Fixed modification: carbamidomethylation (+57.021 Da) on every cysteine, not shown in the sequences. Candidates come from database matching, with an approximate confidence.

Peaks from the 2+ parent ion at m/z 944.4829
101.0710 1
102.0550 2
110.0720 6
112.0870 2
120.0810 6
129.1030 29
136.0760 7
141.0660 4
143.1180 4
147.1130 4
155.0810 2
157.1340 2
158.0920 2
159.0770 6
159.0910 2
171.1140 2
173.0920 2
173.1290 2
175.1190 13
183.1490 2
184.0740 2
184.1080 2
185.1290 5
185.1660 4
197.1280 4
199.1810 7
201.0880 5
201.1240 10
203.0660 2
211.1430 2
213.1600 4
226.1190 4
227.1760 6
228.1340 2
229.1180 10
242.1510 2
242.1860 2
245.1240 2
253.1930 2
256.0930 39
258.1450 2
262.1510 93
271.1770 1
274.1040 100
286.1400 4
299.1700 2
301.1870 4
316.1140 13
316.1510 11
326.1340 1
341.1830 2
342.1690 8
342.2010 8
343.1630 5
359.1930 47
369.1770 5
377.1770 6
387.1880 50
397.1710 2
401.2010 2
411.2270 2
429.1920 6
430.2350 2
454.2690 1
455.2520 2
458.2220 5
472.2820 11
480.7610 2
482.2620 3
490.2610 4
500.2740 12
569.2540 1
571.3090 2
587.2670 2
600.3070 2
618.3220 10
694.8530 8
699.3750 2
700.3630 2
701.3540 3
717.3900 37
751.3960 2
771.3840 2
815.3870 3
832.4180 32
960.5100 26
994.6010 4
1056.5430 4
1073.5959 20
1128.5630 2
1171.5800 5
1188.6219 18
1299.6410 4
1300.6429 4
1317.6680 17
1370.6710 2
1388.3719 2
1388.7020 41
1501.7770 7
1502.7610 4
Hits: {"ASDLIAEDLKDVQIDSR": 0.99}
Modifications: none
Chemical formula: C79H134N22O31
Error: -3.9 ppm
Explained intensity: 81%
Bond coverage: 15 of 16
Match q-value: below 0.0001
Measured neutral mass: 1886.951 Da
Fragment ions:
- Imm-Q, 101.0710
- Imm-E, 102.0550
- Imm-R-NH3, 112.0870
- b2-H2O, 141.0660
- int(IA-CO), 157.1340
- y1-NH3, 158.0920
- b2, 159.0770
- int(AE-CO), 173.0920
- y1, 175.1190
- int(IA), 185.1290
- int(LI-CO), 199.1810
- int(AE), 201.0880
- int(DL-CO), 201.1240
- int(SD), 203.0660
- int(LI), 227.1760
- int(VQ), 228.1340
- int(DL), 229.1180
- int(QI), 242.1510
- int(LK), 242.1860
- y2-NH3, 245.1240
- b3-H2O, 256.0930
- y2, 262.1510
- b3, 274.1040
- int(AED), 316.1140
- int(SDL), 316.1510
- int(DLI), 342.2010
- int(DVQ), 343.1630
- a4, 359.1930
- b4-H2O, 369.1770
- y3, 377.1770
- b4, 387.1880
- y8 2+, 480.7610
- b5-H2O, 482.2620
- y4, 490.2610
- b5, 500.2740
- b6, 571.3090
- y5-H2O, 600.3070
- y5, 618.3220
- y12 2+, 694.8530
- y6-H2O, 699.3750
- y6, 717.3900
- y13 2+, 751.3960
- b8, 815.3870
- y7, 832.4180
- y8, 960.5100
- y9, 1073.5959
- b11, 1171.5800
- y10, 1188.6219
- y11-H2O, 1299.6410
- y11-NH3, 1300.6429
- y11, 1317.6680
- y12, 1388.7020
- y13, 1501.7770

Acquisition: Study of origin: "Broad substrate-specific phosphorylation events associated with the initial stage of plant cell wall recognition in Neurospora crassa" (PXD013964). Species sampled: Neurospora crassa. Protein cleavage by trypsin. MS/MS acquired on Q Exactive.